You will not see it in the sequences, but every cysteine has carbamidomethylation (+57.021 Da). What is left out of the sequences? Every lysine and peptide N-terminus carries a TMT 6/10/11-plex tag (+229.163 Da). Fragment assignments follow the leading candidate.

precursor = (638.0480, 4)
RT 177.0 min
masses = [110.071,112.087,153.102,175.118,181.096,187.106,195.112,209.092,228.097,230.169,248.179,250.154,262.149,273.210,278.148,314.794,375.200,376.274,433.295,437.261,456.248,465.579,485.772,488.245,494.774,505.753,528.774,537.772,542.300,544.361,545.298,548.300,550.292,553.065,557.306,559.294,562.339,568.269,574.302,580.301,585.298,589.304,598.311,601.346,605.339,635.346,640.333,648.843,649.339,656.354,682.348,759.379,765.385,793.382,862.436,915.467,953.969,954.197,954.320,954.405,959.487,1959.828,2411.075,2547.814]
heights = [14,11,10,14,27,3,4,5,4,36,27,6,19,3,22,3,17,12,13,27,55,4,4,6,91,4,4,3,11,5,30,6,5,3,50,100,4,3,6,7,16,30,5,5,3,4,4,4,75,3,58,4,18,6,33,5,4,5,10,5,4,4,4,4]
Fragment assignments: 175.12 -> y1; 262.15 -> y2; 488.25 -> y4; 585.30 -> y5; 682.35 -> y6; 437.26 -> b5^2+; 494.77 -> b6^2+; 559.29 -> b7^2+; 568.27 -> y5-17; 765.39 -> y7-98; 862.44 -> y8-98; 959.49 -> y9-98; 528.77 -> y10-98^2+; 485.77 -> b6-18^2+; 550.29 -> b7-18^2+; 649.34 -> b9-98^2+; 195.11 -> int. PP; 112.09 -> imm R-17; 230.17 -> whole tag
Call: GKGGDDEPT(ph)PPPT(ph)PPPESR
Probability: 99%
Modified residues: phosphorylation on T9 and phosphorylation on T13
Chemical formula: C98[13C]8H169N25[15N]2O41P2
Bond coverage: 8 of 18
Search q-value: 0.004
From protein: PF6 protein (CHLRE_10g434400v5, Q9ATK5)
Protein's organism: Chlamydomonas reinhardtii
Neutral mass: 2548.163 Da
Order not shown by the fragments: G1-D5, P8-T13, P16-E17

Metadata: The sample is from Chlamydomonas reinhardtii. Flagella proteins separated by SDS-PAGE, in-gel trypsin digestion, TMT 6-plex labelling, high-pH reversed-phase fractionation (8 fractions) or Fe-NTA phosphopeptide enrichment; nanoLC C18 on Q Exactive Plus or Orbitrap Fusion. Recorded for this sample: method: TMT 6-plex, Q Exactive Plus. Cleavage enzyme: trypsin. The fragmentation method was HCD.